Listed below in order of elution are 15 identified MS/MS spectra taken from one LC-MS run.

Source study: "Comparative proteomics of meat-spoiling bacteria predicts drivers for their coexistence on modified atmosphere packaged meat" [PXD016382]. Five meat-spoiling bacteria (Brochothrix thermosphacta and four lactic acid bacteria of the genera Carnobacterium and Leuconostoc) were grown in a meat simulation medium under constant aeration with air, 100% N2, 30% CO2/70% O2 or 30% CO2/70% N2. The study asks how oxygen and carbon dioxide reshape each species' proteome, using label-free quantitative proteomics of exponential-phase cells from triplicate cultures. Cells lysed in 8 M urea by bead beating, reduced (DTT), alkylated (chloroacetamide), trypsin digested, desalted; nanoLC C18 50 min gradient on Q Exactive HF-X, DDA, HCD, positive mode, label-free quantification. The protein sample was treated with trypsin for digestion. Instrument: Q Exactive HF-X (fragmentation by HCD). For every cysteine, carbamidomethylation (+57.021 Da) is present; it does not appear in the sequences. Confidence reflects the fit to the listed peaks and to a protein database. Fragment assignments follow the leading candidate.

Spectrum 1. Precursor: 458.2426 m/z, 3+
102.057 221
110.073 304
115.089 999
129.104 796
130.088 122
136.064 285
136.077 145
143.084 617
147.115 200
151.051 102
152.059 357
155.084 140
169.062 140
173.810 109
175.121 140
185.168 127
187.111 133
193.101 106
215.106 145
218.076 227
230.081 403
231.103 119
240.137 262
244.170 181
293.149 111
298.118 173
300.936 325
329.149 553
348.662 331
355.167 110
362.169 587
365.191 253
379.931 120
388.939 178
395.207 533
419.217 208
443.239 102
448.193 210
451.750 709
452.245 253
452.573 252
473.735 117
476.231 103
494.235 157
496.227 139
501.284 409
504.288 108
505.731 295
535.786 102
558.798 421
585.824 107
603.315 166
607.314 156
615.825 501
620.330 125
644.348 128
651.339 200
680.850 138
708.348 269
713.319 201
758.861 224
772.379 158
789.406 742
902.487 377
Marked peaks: 147.115 [y1 +K] | 789.406 [y7] | 395.207 [y7^2] | 902.487 [y8 +I] | 451.750 [y8^2] | 501.284 [y9^2 +V] | 558.798 [y10^2 +D] | 615.825 [y11^2 +N] | 651.339 [y12^2 +A] | 143.084 [b2 +AA] | 129.104 [y1-H2O] | 130.088 [y1-NH3] | 772.379 [y7-NH3] | 443.239 [y8-NH3^2] | 115.089 [a2] | 329.149 [internal NDV]
ID: AANDVIGNNSNRK
Confidence: 99%
Lower-ranked matches: n/a

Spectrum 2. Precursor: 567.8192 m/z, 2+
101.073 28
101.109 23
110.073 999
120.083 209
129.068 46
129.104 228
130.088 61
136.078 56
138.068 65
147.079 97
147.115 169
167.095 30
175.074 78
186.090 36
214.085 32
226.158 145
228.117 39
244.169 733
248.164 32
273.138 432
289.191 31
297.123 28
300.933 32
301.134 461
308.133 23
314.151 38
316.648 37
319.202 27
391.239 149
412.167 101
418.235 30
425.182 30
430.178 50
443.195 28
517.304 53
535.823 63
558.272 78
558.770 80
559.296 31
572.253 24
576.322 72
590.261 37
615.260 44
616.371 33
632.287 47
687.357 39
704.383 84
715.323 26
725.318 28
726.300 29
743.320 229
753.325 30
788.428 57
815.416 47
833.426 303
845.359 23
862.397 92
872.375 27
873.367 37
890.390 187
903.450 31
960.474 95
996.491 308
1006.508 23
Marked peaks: 147.115 [y1 +K] | 248.164 [y2 +T] | 319.202 [y3 +A] | 1006.508 [y9] | 130.088 [y1-NH3] | 101.109 [a1] | 559.296 [prec-NH3^2]
ID: KEM(+15.99)IQGIATK
Confidence: 90%
Lower-ranked matches: n/a

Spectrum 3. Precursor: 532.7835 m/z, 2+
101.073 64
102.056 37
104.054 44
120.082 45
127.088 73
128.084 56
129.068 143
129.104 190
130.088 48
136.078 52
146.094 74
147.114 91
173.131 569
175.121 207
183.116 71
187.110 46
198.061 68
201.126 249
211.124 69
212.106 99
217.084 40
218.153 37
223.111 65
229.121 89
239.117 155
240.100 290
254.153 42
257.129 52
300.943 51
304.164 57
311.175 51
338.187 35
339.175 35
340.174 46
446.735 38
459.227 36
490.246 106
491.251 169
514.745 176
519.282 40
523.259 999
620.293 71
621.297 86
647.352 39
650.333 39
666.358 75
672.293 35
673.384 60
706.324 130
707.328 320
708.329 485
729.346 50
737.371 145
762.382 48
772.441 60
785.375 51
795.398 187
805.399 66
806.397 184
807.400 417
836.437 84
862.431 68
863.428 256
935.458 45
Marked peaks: 175.121 [y1 +R] | 650.333 [y5] | 737.371 [y6 +S] | 836.437 [y7 +V] | 229.121 [b2 +EV] | 772.441 [y7-CH4SO] | 102.056 [a1] | 201.126 [a2] | 104.054 [M immonium]
ID: EVVSNLM(+15.99)TR
Confidence: 90%
Lower-ranked matches: n/a

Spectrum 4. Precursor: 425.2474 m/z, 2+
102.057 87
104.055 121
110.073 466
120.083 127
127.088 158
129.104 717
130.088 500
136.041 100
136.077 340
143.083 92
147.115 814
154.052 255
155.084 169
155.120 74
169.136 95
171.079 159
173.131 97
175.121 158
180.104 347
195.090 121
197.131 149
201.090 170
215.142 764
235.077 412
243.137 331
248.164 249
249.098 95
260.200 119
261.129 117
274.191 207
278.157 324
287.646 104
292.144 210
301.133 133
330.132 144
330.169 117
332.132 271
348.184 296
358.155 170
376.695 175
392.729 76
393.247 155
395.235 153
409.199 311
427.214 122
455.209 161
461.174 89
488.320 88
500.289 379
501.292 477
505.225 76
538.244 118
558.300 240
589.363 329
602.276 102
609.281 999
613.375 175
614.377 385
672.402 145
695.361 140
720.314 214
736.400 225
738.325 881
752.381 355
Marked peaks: 147.115 [y1 +K] | 260.200 [y2 +I] | 589.363 [y5 +TEV] | 736.400 [y6 +M(+15.99)] | 261.129 [b2 +LM(+15.99)] | 129.104 [y1-H2O] | 130.088 [y1-NH3] | 672.402 [y6-CH4SO] | 197.131 [b2-CH4SO] | 393.247 [prec-CH4SO^2] | 102.057 [E immonium] | 104.055 [M immonium]
ID: LM(+15.99)TEVIK
Confidence: 85%
Lower-ranked matches: something unlisted 15%

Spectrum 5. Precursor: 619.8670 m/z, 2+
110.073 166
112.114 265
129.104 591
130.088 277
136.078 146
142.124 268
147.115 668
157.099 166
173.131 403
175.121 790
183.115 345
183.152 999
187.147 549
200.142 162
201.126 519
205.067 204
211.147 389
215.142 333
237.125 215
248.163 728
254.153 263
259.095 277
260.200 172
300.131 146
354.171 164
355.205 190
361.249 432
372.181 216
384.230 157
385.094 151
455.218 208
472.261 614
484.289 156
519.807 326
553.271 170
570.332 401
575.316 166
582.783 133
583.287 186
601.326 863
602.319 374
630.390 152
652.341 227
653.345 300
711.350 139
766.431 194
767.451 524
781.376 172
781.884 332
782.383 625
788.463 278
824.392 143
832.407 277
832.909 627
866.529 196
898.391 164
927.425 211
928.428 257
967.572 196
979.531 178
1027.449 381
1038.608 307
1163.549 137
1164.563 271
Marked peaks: 147.115 [y1 +K] | 260.200 [y2 +I] | 630.390 [y5 +QEL] | 767.451 [y6 +H] | 384.230 [y6^2] | 967.572 [y8 +TV] | 484.289 [y8^2] | 1038.608 [y9 +A] | 519.807 [y9^2] | 570.332 [y10^2 +T] | 201.126 [b2 +VT] | 979.531 [b9] | 129.104 [y1-H2O] | 130.088 [y1-NH3] | 183.115 [b2-H2O] | 254.153 [b3-H2O] | 355.205 [b4-H2O] | 173.131 [a2] | 110.073 [H immonium]
ID: VTATVHQELIK
Confidence: 99%
Lower-ranked matches: n/a

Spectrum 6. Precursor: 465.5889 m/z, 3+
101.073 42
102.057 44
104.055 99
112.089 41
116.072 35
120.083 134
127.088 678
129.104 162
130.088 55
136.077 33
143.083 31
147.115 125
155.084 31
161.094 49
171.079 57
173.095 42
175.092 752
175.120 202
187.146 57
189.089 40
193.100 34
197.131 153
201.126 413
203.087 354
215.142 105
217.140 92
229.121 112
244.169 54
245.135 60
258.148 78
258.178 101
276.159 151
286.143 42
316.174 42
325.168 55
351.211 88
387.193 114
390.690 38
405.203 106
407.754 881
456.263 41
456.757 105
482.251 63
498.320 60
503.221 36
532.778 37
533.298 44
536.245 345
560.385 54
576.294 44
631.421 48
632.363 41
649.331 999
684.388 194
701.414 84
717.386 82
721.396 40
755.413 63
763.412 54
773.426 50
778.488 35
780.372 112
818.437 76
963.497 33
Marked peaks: 147.115 [y1 +K] | 560.385 [y5] | 631.421 [y6 +A] | 778.488 [y7 +F] | 130.088 [y1-NH3] | 258.178 [y2-NH3] | 101.073 [a1] | 102.057 [E immonium] | 120.083 [F immonium]
ID: QSEGSQFATALKK
Confidence: 90%
Lower-ranked matches: n/a

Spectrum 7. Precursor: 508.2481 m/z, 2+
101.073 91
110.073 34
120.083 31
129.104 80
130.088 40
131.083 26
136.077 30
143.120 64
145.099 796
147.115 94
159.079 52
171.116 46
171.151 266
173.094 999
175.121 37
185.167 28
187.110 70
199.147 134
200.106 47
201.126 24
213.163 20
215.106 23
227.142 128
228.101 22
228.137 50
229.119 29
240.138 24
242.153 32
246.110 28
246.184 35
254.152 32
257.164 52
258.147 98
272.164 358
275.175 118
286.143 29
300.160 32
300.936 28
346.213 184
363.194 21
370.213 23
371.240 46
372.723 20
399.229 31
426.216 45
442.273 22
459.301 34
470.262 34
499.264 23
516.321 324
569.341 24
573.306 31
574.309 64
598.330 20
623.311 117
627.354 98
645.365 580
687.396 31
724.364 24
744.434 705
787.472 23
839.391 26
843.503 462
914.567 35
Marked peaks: 147.115 [y1 +K] | 363.194 [y3 +TD] | 623.311 [y5 +PY] | 159.079 [b2 +TG] | 246.110 [b3 +S] | 129.104 [y1-H2O] | 130.088 [y1-NH3] | 228.101 [b3-H2O] | 131.083 [a2] | 120.083 [F immonium] | 136.077 [Y immonium]
ID: TGSFPYTDK
Confidence: 90%
Lower-ranked matches: n/a
Probable co-eluting peptide: TAVVEGLAQK, 2+, precursor 508.30. Ions: 173.094 [b2] | 272.164 [b3] | 275.175 [y2] | 346.213 [y3] | 459.301 [y4] | 516.321 [y5] | 645.365 [y6] | 744.434 [y7] | 843.503 [y8]

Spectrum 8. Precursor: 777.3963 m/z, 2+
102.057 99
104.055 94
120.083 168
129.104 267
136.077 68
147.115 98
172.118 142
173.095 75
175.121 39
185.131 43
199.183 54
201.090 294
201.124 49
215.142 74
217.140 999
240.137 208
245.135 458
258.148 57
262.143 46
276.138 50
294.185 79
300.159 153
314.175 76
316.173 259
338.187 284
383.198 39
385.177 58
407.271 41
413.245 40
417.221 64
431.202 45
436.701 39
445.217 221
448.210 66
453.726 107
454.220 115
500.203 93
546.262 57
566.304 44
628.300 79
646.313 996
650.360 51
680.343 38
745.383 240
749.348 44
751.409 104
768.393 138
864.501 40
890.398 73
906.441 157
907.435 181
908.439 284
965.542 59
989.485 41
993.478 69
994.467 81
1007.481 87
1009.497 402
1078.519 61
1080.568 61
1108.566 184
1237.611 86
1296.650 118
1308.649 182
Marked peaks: 147.115 [y1 +K] | 294.185 [y2 +F] | 407.271 [y3 +I] | 650.360 [y6 +GAD] | 751.409 [y7 +T] | 864.501 [y8 +I] | 965.542 [y9 +T] | 1080.568 [y10 +D] | 1296.650 [y12 +SE] | 258.148 [b2 +EK] | 129.104 [y1-H2O] | 240.137 [b2-H2O] | 102.057 [a1] | 768.393 [prec-H2O^2] | 120.083 [F immonium]
ID: EKSEDTITGADIFK
Confidence: 90%
Lower-ranked matches: n/a
Probable co-eluting peptide: MIAEVTYVPTGEDK, 2+, precursor 776.88. Ions: 245.135 [b2] | 262.143 [y2] | 316.173 [b3] | 445.217 [b4] | 448.210 [y4] | 646.313 [y6] | 745.383 [y7] | 1009.497 [y9] | 1108.566 [y10] | 1237.611 [y11] | 1308.649 [y12]

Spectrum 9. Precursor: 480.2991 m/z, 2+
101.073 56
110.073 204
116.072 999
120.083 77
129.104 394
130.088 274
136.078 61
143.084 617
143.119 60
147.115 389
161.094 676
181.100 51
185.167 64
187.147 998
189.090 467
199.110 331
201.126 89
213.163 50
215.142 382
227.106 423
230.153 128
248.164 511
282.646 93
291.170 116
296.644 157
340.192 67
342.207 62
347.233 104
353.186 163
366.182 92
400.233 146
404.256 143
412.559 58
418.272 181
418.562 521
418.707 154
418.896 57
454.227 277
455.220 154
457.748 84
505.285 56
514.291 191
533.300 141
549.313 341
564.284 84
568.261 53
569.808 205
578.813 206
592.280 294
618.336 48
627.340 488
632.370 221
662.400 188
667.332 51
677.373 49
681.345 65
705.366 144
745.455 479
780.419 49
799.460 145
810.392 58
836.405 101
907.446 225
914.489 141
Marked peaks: 147.115 [y1 +K] | 632.370 [y5] | 745.455 [y6 +L] | 215.142 [b2 +TI] | 130.088 [y1-NH3] | 187.147 [a2]
ID: TILEDKLK
Confidence: 90%
Lower-ranked matches: n/a

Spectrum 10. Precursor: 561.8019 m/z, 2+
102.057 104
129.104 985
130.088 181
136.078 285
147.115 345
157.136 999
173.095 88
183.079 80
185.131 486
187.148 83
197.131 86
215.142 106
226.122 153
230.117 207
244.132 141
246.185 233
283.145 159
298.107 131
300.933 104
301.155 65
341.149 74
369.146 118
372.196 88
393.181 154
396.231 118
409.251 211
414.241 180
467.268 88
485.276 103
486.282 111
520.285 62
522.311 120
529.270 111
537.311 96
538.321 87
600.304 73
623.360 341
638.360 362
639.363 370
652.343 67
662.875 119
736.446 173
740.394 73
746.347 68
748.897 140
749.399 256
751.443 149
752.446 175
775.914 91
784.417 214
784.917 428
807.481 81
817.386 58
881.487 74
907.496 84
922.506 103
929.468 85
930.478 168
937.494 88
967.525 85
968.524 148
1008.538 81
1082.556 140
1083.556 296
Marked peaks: 522.311 [y4] | 623.360 [y5 +T] | 736.446 [y6 +L] | 807.481 [y7 +A] | 922.506 [y8 +D] | 183.079 [b2-H2O] | 298.107 [b3-H2O] | 369.146 [b4-H2O] | 930.478 [b9-H2O] | 102.057 [a1] | 173.095 [a2]
ID: EADALTTFVR
Confidence: 90%
Lower-ranked matches: n/a
Probable co-eluting peptide: LAGDKLDSEITQYVK, 3+, precursor 560.64. Ions: 147.115 [y1] | 185.131 [b2] | 246.185 [y2] | 409.251 [y3] | 485.276 [b5] | 537.311 [y4] | 638.360 [y5] | 751.443 [y6] | 929.468 [b9] | 967.525 [y8] | 1082.556 [y9]

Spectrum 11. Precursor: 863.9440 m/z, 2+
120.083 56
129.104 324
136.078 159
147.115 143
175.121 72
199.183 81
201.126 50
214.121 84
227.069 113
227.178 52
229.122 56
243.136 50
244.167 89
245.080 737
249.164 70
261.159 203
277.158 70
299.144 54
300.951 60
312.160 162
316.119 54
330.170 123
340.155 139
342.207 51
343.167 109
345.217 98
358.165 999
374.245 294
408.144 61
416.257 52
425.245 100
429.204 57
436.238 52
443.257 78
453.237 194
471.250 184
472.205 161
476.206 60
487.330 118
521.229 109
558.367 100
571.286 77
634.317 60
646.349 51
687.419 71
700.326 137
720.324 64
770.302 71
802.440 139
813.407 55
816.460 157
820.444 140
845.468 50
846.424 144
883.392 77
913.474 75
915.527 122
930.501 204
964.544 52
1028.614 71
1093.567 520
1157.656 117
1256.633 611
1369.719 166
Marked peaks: 147.115 [y1 +K] | 261.159 [y2 +N] | 374.245 [y3 +L] | 487.330 [y4 +I] | 558.367 [y5 +A] | 687.419 [y6 +E] | 802.440 [y7 +D] | 930.501 [y8 +Q] | 1093.567 [y9 +Y] | 1256.633 [y10 +Y] | 1369.719 [y11 +I] | 245.080 [b2 +ED] | 358.165 [b3 +I] | 471.250 [b4 +I] | 634.317 [b5 +Y] | 129.104 [y1-H2O] | 913.474 [y8-NH3] | 227.069 [b2-H2O] | 340.155 [b3-H2O] | 453.237 [b4-H2O] | 330.170 [a3] | 443.257 [a4] | 199.183 [internal II-CO] | 201.126 [internal DI-CO] | 227.178 [internal II] | 229.122 [internal DI] | 249.164 [internal IY-CO] | 277.158 [internal IY] | 316.119 [internal DEA] | 342.207 [internal DII] | 429.204 [internal DEAI] | 136.078 [Y immonium]
ID: EDIIYYQDEAILNK
Confidence: 99%
Lower-ranked matches: n/a

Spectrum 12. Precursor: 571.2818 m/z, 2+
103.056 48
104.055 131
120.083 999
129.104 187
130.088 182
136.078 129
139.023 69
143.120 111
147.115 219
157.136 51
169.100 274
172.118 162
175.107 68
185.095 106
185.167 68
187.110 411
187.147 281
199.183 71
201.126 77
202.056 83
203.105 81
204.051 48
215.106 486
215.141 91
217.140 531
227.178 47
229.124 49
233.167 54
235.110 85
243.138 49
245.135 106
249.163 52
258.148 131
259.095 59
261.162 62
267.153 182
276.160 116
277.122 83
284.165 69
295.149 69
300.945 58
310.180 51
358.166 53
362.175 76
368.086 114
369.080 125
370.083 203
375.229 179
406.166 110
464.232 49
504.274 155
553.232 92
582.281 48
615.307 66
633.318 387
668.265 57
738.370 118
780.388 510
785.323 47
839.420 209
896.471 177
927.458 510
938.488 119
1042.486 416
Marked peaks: 147.115 [y1 +K] | 276.160 [y2 +E] | 375.229 [y3 +V] | 504.274 [y4 +E] | 633.318 [y5 +E] | 780.388 [y6 +F] | 927.458 [y7 +F] | 464.232 [y7^2] | 1042.486 [y8 +D] | 215.106 [b2 +VD] | 362.175 [b3 +F] | 129.104 [y1-H2O] | 130.088 [y1-NH3] | 258.148 [y2-H2O] | 615.307 [y5-H2O] | 187.110 [a2] | 259.095 [internal EE] | 267.153 [internal FF-CO] | 277.122 [internal FE] | 295.149 [internal FF] | 358.166 [internal EEV] | 406.166 [internal FEE] | 120.083 [F immonium]
ID: VDFFEEVEK
Confidence: 99%
Lower-ranked matches: n/a

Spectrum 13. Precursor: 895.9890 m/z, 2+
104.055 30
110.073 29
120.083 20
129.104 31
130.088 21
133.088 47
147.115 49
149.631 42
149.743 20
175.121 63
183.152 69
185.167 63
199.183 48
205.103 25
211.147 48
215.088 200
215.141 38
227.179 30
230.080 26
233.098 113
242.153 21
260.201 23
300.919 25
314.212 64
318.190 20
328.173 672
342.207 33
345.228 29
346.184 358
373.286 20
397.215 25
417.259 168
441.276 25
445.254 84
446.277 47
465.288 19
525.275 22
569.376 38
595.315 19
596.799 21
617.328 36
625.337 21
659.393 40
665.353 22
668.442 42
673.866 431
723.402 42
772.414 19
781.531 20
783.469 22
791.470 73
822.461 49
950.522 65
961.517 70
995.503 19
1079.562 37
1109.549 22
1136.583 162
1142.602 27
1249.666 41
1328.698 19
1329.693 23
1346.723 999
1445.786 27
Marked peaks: 175.121 [y1 +R] | 345.228 [y3 +GI] | 446.277 [y4 +T] | 659.393 [y6 +NV] | 822.461 [y7 +Y] | 950.522 [y8 +Q] | 1079.562 [y9 +E] | 1136.583 [y10 +G] | 1249.666 [y11 +L] | 625.337 [y11^2] | 1346.723 [y12 +P] | 673.866 [y12^2] | 1445.786 [y13 +V] | 723.402 [y13^2] | 233.098 [b2 +MT] | 346.184 [b3 +L] | 445.254 [b4 +V] | 1328.698 [y12-H2O] | 1329.693 [y12-NH3] | 665.353 [y12-NH3^2] | 215.088 [b2-H2O] | 328.173 [b3-H2O] | 205.103 [a2] | 318.190 [a3] | 417.259 [a4] | 183.152 [internal PL-CO] | 211.147 [internal PL] | 215.141 [internal TL] | 314.212 [internal TLV] | 397.215 [internal PLGE] | 525.275 [internal PLGEQ] | 104.055 [M immonium]
ID: MTLVPLGEQYNVTGIR
Confidence: 99%
Lower-ranked matches: n/a

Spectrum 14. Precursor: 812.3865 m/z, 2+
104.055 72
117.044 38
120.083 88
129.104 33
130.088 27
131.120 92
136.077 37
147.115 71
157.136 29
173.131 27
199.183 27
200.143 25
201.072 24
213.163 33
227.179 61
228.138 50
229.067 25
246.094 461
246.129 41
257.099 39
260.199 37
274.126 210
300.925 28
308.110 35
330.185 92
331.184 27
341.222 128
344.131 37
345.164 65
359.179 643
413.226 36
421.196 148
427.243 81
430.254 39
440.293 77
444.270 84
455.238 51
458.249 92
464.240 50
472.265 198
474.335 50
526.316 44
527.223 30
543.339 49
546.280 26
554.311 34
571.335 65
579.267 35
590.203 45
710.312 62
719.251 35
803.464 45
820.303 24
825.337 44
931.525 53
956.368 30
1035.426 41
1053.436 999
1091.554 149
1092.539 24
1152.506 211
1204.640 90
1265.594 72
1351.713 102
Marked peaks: 147.115 [y1 +K] | 464.240 [y4 +ETS] | 579.267 [y5 +D] | 710.312 [y6 +M] | 825.337 [y7 +D] | 1053.436 [y9 +PM] | 527.223 [y9^2] | 1152.506 [y10 +V] | 1265.594 [y11 +L] | 246.094 [b2 +MN] | 359.179 [b3 +L] | 472.265 [b4 +L] | 571.335 [b5 +V] | 129.104 [y1-H2O] | 130.088 [y1-NH3] | 1035.426 [y9-H2O] | 229.067 [b2-NH3] | 455.238 [b4-NH3] | 554.311 [b5-NH3] | 331.184 [a3] | 444.270 [a4] | 543.339 [a5] | 199.183 [internal LL-CO] | 200.143 [internal NL-CO] | 213.163 [internal LV] | 227.179 [internal LL] | 228.138 [internal NL] | 341.222 [internal NLL] | 344.131 [internal PMD] | 440.293 [internal NLLV] | 590.203 [internal PMDMD] | 719.251 [internal PMDMDE] | 104.055 [M immonium]
ID: MNLLVPMDMDETSK
Confidence: 99%
Lower-ranked matches: n/a
Probable co-eluting peptide: LCFLCQDDVTLIK, 2+, precursor 812.92. Ions: 260.199 [y2] | 274.126 [b2] | 421.196 [b3] | 474.335 [y4] | 803.464 [y7] | 931.525 [y8] | 1091.554 [y9] | 1204.640 [y10] | 1351.713 [y11]

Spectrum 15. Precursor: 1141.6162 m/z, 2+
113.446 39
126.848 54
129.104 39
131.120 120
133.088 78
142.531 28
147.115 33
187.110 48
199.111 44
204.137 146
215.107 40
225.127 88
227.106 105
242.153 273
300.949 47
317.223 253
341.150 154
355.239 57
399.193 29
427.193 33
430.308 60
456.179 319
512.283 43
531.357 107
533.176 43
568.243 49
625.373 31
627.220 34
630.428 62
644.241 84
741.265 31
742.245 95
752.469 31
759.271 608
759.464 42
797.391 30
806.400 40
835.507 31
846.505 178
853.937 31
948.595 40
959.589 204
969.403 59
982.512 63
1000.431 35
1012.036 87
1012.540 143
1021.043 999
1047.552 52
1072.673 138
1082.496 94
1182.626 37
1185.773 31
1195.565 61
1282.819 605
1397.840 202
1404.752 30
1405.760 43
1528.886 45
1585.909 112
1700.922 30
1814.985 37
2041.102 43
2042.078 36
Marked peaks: 147.115 [y1 +K] | 204.137 [y2 +G] | 317.223 [y3 +L] | 430.308 [y4 +I] | 531.357 [y5 +T] | 630.428 [y6 +V] | 759.464 [y7 +E] | 846.505 [y8 +S] | 959.589 [y9 +L] | 1072.673 [y10 +I] | 1282.819 [y12 +PI] | 1397.840 [y13 +D] | 1528.886 [y14 +M] | 1585.909 [y15 +G] | 1700.922 [y16 +D] | 1814.985 [y17 +N] | 1021.043 [y19^2 +PE] | 242.153 [b2 +LQ] | 129.104 [y1-H2O] | 187.110 [y2-NH3] | 1012.036 [y19-H2O^2] | 1012.540 [y19-NH3^2] | 225.127 [b2-NH3] | 199.111 [internal PE-CO] | 227.106 [internal PE] | 341.150 [internal PEN] | 456.179 [internal PEND] | 644.241 [internal PENDGM]
ID: LQPENDGMDPIILSEVTILGK
Confidence: 99%
Lower-ranked matches: n/a